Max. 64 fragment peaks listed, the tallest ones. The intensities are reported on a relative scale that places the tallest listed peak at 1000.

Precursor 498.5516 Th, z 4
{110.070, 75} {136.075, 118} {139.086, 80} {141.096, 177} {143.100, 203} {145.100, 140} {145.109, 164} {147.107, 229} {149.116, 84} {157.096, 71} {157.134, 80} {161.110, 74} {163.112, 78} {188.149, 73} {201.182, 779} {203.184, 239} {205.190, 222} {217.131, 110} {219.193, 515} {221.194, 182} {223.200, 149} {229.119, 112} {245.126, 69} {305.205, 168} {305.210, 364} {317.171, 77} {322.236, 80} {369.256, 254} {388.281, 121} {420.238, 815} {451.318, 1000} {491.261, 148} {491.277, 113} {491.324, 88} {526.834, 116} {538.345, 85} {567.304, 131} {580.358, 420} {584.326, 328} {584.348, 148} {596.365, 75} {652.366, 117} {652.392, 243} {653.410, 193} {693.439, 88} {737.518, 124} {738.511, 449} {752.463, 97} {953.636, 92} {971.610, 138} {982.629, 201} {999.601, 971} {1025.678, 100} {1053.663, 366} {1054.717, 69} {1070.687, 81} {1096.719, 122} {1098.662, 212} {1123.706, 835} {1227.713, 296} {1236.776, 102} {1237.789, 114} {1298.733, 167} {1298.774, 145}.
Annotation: 451.318 -> y1+ +K(itraq8); 580.358 -> y2+ +E; 693.439 -> y3+ +L; 420.238 -> b1+ +(itraq8)-D; 567.304 -> b2+ +F; 999.601 -> b3+ +K(itraq8); 1098.662 -> b4+ +V; 1227.713 -> b5+ +E; 1298.733 -> b6+ +A; 971.610 -> a3+; 305.210 -> cleaved tag
Shortlist:
1. (itraq8)-DFK(itraq8)VEALEK(itraq8) (0.99)
Monoisotopic mass: 1990.1867 Da | Mass error: -4.7 ppm | Intensity explained: 33% | Cleavages seen: 8 of 8 | Taxon: Arachis hypogaea | Observed mass: 1990.177 Da | Order not fixed by the main ion series: none

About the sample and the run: Species sampled: Arachis hypogaea. Digestion enzyme: trypsin. Mass spectrometer: TripleTOF 5600.